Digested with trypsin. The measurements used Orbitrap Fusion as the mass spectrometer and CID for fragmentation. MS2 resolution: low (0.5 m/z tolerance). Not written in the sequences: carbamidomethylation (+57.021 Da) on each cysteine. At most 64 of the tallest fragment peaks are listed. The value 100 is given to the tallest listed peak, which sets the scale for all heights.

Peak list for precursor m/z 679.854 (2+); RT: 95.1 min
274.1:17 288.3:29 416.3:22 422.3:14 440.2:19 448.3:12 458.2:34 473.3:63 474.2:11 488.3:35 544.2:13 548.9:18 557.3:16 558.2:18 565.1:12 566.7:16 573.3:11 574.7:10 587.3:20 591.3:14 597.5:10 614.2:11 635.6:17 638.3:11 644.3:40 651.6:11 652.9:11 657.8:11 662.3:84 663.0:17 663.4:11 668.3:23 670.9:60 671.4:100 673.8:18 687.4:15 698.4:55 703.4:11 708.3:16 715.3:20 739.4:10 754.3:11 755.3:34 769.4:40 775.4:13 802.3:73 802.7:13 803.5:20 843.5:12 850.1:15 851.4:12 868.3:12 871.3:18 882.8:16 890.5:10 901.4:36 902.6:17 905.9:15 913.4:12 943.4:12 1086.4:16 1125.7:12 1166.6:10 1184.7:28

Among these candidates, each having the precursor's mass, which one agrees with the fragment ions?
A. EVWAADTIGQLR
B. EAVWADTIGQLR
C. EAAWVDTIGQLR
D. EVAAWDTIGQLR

Selected: C, EAAWVDTIGQLR. Count the b and y ions that match: 8 for A, 8 for B, 11 for C and 8 for D.

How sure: 99%
Fragment matches:
m/z 288.3: y2 +LR
m/z 416.3: y3 +Q
m/z 473.3: y4 +G
m/z 687.4: y6 +TI
m/z 802.3: y7 +D
m/z 901.4: y8 +V
m/z 458.2: b4
m/z 557.3: b5 +V
m/z 943.4: b9
m/z 1184.7: b11 +QL
m/z 440.2: b4-18
m/z 755.3: b7-18
m/z 868.3: b8-18
m/z 1166.6: b11-18
m/z 670.9: precursor-18^2
m/z 474.2: y4 isotope
m/z 902.6: y8 isotope